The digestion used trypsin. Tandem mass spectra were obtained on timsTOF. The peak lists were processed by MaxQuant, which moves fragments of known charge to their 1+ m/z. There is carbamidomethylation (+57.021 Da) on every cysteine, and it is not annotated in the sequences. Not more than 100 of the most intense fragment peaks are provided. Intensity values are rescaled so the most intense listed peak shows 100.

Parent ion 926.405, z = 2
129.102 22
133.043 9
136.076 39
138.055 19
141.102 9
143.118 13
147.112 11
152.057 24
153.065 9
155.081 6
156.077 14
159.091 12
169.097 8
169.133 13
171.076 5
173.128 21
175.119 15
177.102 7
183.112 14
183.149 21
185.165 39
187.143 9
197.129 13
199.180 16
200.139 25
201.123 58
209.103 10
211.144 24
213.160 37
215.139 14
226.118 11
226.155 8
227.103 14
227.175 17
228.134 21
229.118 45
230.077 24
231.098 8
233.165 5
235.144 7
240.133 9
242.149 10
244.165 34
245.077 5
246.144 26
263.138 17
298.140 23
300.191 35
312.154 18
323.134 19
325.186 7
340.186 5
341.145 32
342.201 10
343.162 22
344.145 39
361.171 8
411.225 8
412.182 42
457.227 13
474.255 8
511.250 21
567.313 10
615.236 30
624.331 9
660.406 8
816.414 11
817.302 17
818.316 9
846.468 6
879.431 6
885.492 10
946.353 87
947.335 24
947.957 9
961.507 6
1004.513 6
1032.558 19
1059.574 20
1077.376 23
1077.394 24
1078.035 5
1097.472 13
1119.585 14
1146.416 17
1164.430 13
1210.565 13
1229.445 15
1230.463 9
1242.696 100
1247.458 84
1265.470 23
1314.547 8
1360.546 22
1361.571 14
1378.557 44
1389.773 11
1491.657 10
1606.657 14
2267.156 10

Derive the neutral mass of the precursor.
Take the m/z, subtract 1.00728, multiply what remains by 2, and you get 1850.795 Da.

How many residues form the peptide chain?
17 residues.

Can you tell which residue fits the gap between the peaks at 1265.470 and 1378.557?
Gap 113.087: leucine or isoleucine (L/I), residue mass 113.084.

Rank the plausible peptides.
HADGSFSDEMSTILDNL
Confidence: 0.99

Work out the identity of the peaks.
209.103 → b(2)
228.134 → y(2)-H2O
229.118 → y(2)-NH3
246.144 → y(2)
342.201 → int(ILD)
343.162 → y(3)-H2O
344.145 → y(3)-NH3
361.171 → y(3)
457.227 → y(4)-NH3
474.255 → y(4)
817.302 → b(8)
946.353 → b(9)
1077.394 → b(10)
1146.416 → b(11)-H2O
1164.430 → b(11)
1247.458 → b(12)-H2O
1265.470 → b(12)
1360.546 → b(13)-H2O
1378.557 → b(13)
1606.657 → b(15)

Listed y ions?
y2, y3 and y4.